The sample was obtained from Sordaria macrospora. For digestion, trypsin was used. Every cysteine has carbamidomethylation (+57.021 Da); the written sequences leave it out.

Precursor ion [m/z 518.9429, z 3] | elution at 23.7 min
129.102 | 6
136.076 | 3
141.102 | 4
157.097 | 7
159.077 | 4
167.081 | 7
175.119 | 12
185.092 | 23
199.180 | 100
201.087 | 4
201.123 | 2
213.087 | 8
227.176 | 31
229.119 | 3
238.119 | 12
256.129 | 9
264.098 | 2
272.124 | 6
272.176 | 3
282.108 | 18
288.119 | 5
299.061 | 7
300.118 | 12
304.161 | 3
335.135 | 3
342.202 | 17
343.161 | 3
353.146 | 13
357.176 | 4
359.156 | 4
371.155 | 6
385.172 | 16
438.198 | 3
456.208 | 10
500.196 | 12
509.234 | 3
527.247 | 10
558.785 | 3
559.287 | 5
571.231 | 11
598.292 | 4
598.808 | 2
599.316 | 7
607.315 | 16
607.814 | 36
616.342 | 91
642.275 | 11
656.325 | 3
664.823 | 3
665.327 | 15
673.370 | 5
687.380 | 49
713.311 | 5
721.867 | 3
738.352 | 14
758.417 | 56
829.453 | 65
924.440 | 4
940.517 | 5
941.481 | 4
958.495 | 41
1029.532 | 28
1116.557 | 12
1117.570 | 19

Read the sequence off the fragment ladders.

The uncharged mass of the precursor at m/z 518.9429 (3+) is 1553.807 Da.

y ladder as read from the C-terminus, with water plus a proton (19.018) as the base:
y1 175.119: +156.101 = R
y2 304.161: +129.042 = E
y 616.342: +312.181 = residues not identified by this step
y 687.380: +71.038 = A
y 758.417: +71.037 = A
y 829.453: +71.036 = A
y 958.495: +129.042 = E
y 1029.532: +71.037 = A
y 1116.557: +87.025 = S
Subtracting the last y ion from MH+: 438.26 = residues not identified by this step

b series, read from the N-terminus, starting from a proton (1.007):
b2 227.176: +226.169 = a mass that would fit L/I + L/I
b3 342.202: +115.026 = D

From b 342.202, y 1116.557 and the neutral mass: 97.06 = P

From these steps alone: (226.169 Da)DPSAEAAA(312.181 Da)ER.

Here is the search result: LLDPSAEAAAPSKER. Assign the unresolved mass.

- LL: calculated 226.168, observed 226.169
- PSK: calculated 312.180, observed 312.181
Whole peptide: calculated 1553.805 Da, measured 1553.807.

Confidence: 99%
Fragment assignments:
ion	m/z
y1	175.119
y2	304.161
y5	616.342
y6	687.380
y7	758.417
y8	829.453
y9	958.495
y10	1029.532
y11	1116.557
y11 2+	558.785
y12 2+	607.315
y13 2+	664.823
b2	227.176
b3	342.202
y5-NH3	599.316
a2	199.180
internal PS-CO	157.097
internal SA	159.077
internal PS-H2O	167.081
internal PS	185.092
internal AE	201.087
internal LD-CO	201.123
internal DP	213.087
internal LD	229.119
internal PSA-H2O	238.119
internal PSA	256.129
internal AEA	272.124
internal DPS-H2O	282.108
internal SAE	288.119
internal DPS	300.118
internal AEAA	343.161
internal SAEA	359.156
internal DPSA	371.155
internal PSAE	385.172
internal PSAEA	456.208
internal PSAEAA	527.247